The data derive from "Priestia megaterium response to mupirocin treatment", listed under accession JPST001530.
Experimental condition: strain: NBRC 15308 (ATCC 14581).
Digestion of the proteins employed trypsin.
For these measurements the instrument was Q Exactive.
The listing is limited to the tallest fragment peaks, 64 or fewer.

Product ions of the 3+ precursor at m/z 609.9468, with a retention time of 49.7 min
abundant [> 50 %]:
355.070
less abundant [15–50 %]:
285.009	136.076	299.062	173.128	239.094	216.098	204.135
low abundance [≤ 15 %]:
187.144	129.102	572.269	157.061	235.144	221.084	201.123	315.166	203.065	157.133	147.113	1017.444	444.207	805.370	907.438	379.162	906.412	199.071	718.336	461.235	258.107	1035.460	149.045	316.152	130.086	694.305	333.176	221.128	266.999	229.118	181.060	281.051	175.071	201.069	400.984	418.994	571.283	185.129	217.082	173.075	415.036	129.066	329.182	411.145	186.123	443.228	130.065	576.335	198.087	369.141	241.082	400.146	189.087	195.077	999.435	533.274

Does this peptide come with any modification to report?
No modifications to list.

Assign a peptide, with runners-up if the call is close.
SDISQYVETSEQQEGK
Reliability: 99%
Next best: none

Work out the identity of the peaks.
136.076 → imm Y
204.135 → y2
129.102 → y1-H2O
572.269 → y5-NH3
315.166 → y3-H2O
203.065 → b2
147.113 → y1
1017.444 → y9-H2O
444.207 → y4-NH3
805.370 → y7
379.162 → int SQY
906.412 → y8
718.336 → y6
461.235 → y4
1035.460 → y9
316.152 → b3
130.086 → y1-NH3
694.305 → b6
333.176 → y3
175.071 → a2
571.283 → y5-H2O
329.182 → int ISQ
186.123 → y2-H2O
443.228 → y4-H2O

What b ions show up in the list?
b2, b3 and b6.

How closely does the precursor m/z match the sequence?
The mass error is +0.8 ppm, as the calculated m/z is 609.9463.

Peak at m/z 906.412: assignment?
Identity of m/z 906.412: y8 - the last 8 residues (TSEQQEGK), charge 1+.